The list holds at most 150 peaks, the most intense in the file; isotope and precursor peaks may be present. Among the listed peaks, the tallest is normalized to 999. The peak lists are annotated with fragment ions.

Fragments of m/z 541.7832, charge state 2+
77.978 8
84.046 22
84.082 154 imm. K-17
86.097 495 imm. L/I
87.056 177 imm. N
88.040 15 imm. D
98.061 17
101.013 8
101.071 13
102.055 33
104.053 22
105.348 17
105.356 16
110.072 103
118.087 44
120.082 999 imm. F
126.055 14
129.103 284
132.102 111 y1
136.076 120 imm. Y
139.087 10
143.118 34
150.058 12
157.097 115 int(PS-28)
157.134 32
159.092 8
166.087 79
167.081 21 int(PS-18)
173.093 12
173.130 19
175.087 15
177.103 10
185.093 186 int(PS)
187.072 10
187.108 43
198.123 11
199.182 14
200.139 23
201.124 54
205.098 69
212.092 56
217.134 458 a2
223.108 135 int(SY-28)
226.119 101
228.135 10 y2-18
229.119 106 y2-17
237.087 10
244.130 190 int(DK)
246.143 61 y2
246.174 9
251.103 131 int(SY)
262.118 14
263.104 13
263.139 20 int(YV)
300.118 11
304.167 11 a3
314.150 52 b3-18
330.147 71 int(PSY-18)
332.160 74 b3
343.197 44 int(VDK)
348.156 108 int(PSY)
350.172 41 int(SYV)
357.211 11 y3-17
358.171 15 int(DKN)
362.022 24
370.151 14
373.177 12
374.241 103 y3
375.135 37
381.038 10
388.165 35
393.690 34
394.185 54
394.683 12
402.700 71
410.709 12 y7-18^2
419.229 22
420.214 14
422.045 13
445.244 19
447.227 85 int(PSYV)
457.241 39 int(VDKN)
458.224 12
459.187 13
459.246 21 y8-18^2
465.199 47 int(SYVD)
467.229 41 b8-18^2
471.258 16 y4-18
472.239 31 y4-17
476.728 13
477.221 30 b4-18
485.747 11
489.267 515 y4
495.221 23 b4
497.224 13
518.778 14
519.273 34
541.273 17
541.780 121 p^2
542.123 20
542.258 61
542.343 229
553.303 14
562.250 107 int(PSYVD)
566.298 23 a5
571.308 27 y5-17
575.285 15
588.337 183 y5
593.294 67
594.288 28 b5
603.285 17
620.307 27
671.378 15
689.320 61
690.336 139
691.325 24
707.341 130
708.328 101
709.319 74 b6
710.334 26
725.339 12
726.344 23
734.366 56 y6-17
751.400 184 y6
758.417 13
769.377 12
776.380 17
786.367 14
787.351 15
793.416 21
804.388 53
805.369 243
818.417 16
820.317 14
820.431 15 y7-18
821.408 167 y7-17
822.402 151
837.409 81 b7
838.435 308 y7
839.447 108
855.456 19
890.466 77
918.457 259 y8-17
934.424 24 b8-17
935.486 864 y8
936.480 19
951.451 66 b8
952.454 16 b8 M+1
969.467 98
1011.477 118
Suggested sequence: FPSYVDKNL, 99%
Mass error: +6.9 ppm | Matched intensity: 67% | Bonds covered: 8 of 8 | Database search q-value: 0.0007 | Protein's organism: Homo sapiens | Precursor neutral mass: 1081.552 Da

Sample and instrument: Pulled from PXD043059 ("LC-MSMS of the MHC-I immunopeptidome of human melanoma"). The biological source of the sample is Homo sapiens. Recorded for this sample: extract: MHC class I immunoprecipitated peptides. Peptides analyzed as is, no protease digest. Instrument = orbitrap.